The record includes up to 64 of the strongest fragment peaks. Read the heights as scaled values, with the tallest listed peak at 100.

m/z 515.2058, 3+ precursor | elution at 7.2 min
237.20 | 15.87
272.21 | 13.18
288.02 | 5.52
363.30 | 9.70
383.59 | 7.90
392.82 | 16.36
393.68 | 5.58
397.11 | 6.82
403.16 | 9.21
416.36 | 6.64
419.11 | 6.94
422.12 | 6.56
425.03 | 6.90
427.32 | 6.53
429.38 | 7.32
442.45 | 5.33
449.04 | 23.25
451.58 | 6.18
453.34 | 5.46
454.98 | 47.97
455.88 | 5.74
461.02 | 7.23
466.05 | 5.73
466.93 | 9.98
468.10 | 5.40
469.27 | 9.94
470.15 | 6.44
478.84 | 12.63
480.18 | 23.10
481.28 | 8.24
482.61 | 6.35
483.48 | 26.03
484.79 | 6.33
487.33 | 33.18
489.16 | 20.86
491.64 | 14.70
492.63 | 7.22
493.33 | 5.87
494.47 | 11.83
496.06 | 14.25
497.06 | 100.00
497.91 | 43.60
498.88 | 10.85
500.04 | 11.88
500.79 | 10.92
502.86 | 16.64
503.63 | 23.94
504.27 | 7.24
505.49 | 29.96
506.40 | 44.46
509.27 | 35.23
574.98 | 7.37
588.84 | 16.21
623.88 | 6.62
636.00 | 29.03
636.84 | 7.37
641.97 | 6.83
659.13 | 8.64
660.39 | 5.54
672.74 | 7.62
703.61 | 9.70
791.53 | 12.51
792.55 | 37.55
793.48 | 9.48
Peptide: HYAHTDC[+57.0215]PGHADY
Reliability: secure, 98%
Mods: carbamidomethylation on C7; Bond coverage: 5 of 12; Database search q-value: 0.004; From protein: Elongation factor Tu, mitochondrial (TUFM, P49411); Location: 124-136; Specificity: one end was not made by the enzyme
Labelled peaks: 659.13 y6 | 363.30 b6^2+ | 491.64 b8^2+ | 588.84 b10^2+ | 454.98 b12^3+

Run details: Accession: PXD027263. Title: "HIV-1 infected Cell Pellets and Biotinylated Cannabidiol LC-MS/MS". In terms of species, the sample is from Homo sapiens. The sample: strain: U1 (HIV-1 infected promonocytic cell line); material: cell lysate, PMA-differentiated monocyte-derived macrophages; treatment: biotinylated cannabidiol bait; extract: streptavidin pull-down, low salt wash (TNE50 + 0.1% NP40). Digestion was done with trypsin. Mass spectrometer: Orbitrap Fusion. Fragmentation method: CID. Fragment m/z values are accurate only to about 0.5.